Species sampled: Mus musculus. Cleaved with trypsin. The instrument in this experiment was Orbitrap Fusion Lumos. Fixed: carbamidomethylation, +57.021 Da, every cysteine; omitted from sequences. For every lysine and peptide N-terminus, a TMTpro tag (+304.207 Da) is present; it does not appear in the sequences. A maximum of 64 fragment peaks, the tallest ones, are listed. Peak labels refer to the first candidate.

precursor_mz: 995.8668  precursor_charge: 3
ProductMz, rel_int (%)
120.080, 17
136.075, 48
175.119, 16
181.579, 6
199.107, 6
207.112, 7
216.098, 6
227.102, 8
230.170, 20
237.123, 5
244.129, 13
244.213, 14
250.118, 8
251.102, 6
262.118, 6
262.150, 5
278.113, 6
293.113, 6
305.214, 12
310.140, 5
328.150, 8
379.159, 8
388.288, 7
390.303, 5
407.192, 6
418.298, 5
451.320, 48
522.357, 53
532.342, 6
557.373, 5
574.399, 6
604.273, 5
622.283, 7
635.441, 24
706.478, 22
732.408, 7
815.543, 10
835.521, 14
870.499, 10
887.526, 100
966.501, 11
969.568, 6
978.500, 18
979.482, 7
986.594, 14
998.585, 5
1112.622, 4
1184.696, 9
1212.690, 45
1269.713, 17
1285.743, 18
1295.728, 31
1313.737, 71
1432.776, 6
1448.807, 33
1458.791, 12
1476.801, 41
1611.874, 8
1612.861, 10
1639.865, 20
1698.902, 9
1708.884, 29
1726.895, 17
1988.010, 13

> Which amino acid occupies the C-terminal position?
Lysine (K).

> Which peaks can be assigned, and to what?
120.080 -> imm F; 136.075 -> imm Y; 199.107 -> int. PT; 227.102 -> int. PE; 250.118 -> int. NY-CO; 251.102 -> int. YS; 262.118 -> int. FN; 278.113 -> int. NY; 293.113 -> int. YE; 305.214 -> whole tag; 310.140 -> int. PET-H2O; 328.150 -> int. PET; 390.303 -> a1+; 418.298 -> b1+; 451.320 -> y1+; 522.357 -> y2+; 557.373 -> b2-NH3+; 574.399 -> b2+; 635.441 -> y3+; 706.478 -> y4+; 835.521 -> y5+; 870.499 -> b5-NH3+; 887.526 -> b5+; 969.568 -> b6-NH3+; 986.594 -> b6+; 998.585 -> y6+; 1112.622 -> y7+; 1184.696 -> a8+; 1212.690 -> b8+; 1285.743 -> a9+; 1295.728 -> b9-H2O+; 1313.737 -> b9+; 1448.807 -> a10+; 1458.791 -> b10-H2O+; 1476.801 -> b10+; 1611.874 -> a11+; 1639.865 -> b11+; 1698.902 -> a12+; 1708.884 -> b12-H2O+; 1726.895 -> b12+; 1988.010 -> b14+

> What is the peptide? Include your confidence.
1. LRPTDVPETYYSFNYEALAK (prob. 99%)